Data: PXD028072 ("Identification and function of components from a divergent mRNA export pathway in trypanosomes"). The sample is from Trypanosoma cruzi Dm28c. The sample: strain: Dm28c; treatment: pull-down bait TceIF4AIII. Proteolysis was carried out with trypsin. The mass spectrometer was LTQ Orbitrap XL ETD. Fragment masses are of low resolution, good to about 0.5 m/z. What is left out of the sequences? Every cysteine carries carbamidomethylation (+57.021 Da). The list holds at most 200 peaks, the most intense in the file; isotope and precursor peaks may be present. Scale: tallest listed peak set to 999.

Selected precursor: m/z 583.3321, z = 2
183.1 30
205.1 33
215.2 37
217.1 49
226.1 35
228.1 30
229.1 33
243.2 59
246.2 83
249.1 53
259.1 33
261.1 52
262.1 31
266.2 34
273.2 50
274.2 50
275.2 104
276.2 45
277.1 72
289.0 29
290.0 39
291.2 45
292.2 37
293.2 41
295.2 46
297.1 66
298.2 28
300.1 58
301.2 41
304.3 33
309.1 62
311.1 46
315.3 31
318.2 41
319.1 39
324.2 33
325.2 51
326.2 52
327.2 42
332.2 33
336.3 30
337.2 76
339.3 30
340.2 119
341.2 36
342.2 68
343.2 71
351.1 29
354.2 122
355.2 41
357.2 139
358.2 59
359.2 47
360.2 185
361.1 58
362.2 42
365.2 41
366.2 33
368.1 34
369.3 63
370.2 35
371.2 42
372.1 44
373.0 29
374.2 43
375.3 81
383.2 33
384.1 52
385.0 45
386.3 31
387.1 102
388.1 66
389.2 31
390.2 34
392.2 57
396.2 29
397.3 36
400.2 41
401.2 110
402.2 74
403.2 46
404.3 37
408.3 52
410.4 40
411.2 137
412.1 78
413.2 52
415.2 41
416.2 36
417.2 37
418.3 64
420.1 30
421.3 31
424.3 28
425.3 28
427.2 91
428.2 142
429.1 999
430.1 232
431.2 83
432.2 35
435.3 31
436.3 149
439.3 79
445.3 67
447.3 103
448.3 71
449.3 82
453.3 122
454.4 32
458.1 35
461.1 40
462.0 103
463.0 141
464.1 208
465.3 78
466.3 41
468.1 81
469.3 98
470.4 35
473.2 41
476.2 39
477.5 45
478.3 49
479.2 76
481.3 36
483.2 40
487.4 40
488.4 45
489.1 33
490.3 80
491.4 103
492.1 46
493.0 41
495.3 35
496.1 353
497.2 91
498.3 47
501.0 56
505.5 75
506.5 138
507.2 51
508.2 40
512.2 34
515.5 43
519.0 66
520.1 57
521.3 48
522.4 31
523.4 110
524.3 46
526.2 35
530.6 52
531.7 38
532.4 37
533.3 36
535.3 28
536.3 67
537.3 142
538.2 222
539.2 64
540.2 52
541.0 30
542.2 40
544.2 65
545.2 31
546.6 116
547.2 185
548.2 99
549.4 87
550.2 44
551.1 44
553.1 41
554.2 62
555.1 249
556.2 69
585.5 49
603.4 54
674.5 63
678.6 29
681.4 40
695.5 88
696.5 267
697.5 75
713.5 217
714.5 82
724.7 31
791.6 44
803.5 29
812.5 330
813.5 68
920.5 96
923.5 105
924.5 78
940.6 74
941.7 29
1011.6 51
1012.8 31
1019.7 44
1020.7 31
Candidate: GPAQVQPIEVK (secure)
Chemical formula: C52H88N14O16; Monoisotopic mass: 1164.6503 Da; Bond coverage: 8 of 10; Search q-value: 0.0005; Species: Trypanosoma cruzi; Precursor neutral mass: 1164.650 Da
Labelled peaks:
- y2, 246.2
- b4-17, 337.2
- b4, 354.2
- b4 isotope, 355.2
- y3-18 or y6^2+, 357.2
- y3, 375.3
- b5-17, 436.3
- b5, 453.3
- b5 isotope, 454.4
- y4, 488.4
- y9^2+, 506.5
- y10^2+, 555.1
- y6-17, 696.5
- y6-17 isotope, 697.5
- y6, 713.5
- y6 isotope, 714.5
- y7, 812.5
- y7 isotope, 813.5
- b9, 920.5
- b10, 1019.7
- b10 isotope, 1020.7